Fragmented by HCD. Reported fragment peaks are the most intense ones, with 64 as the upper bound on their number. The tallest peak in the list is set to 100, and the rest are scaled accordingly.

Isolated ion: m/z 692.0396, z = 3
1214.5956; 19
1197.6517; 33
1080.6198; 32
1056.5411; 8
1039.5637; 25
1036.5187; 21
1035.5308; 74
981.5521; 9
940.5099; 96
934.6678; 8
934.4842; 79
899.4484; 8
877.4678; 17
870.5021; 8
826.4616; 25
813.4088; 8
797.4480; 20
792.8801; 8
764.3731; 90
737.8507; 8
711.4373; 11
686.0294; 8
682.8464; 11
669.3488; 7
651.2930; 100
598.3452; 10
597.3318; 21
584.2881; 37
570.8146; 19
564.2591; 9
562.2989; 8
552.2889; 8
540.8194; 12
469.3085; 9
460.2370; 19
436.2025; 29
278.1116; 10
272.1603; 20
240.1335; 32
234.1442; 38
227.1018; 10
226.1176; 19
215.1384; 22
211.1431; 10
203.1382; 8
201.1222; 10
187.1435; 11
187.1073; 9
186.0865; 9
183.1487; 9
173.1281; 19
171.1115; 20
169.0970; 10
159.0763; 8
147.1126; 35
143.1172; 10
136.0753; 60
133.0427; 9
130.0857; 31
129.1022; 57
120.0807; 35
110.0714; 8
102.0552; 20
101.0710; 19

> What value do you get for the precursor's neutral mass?
2073.097 Da. Working: subtract the proton mass 1.00728 from the m/z, then multiply by 3.

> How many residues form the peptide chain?
19 residues in total.

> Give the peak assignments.
101.0710 (immonium Q), 102.0552 (immonium E), 129.1022 (y1-H2O), 130.0857 (y1-NH3), 143.1172 (internal GL-CO), 147.1126 (y1), 159.0763 (internal TG), 171.1115 (internal GL), 173.1281 (internal VT-CO), 201.1222 (internal VT), 234.1442 (y2), 272.1603 (internal TGL), 436.2025 (y4), 469.3085 (b4), 562.2989 (b10-NH3 2+), 564.2591 (y5), 570.8146 (b10 2+), 598.3452 (b5), 651.2930 (y6), 686.0294 (precursor-H2O 3+), 711.4373 (b6), 764.3731 (y7), 826.4616 (b7), 877.4678 (y8), 934.4842 (y9), 940.5099 (b8), 1035.5308 (y10), 1039.5637 (b9), 1197.6517 (b11)

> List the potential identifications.
KLQVELDNVTGLLSQSDSK [99%]

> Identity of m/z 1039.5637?
Ion: b9. m/z: 1039.5637. Corresponds to the first 9 residues (KLQVELDNV), charge 1+.

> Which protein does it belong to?
Myosin-9 (MYH9, P35579), residues 1277 to 1295.

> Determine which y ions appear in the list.
y1, y2, y4, y5, y6, y7, y8, y9 and y10.